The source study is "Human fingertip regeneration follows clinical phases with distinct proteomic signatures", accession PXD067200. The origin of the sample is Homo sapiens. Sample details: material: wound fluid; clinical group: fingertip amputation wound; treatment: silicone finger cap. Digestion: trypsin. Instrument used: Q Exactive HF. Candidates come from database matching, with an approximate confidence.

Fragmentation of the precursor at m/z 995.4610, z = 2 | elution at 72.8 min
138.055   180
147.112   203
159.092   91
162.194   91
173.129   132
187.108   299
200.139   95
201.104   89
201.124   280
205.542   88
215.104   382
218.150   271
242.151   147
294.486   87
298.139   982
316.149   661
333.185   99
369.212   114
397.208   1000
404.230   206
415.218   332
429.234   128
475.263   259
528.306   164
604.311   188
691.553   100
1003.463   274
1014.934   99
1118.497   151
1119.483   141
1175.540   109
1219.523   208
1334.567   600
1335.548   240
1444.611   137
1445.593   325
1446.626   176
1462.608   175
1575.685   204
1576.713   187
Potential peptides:
1. DVTVLQN(+0.98)TDGNNNEAWAK | 98%
Chemical formula: C83H128N24O33; Precursor mass error: -0.1 ppm; Intensity explained: 79%; Cleavages seen: 13 of 17; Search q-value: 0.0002; Protein: Lactotransferrin (LTF, P02788); Protein positions: 566-583; Taxon: Homo sapiens; Neutral mass: 1988.907 Da; Residues whose order the peaks leave open: D1-V2, G10-N13
Interpreted peaks: b4-H2O (397.208) | b3-H2O (298.139) | b3 (316.149) | y12 (1334.567) | b2 (215.104) | b4 (415.218) | y13-NH3 (1445.593) | a2 (187.108) | y2-NH3 (201.124) | y9 (1003.463) | y2 (218.150) | y4 (475.263) | y11 (1219.523) | y3 (404.230) | y14 (1575.685) | y1 (147.112) | y5 (604.311) | y13 (1462.608) | b5 (528.306) | y10 (1118.497) | int(LQ) (242.151) | y13-H2O (1444.611) | y2-H2O (200.139) | imm W (159.092)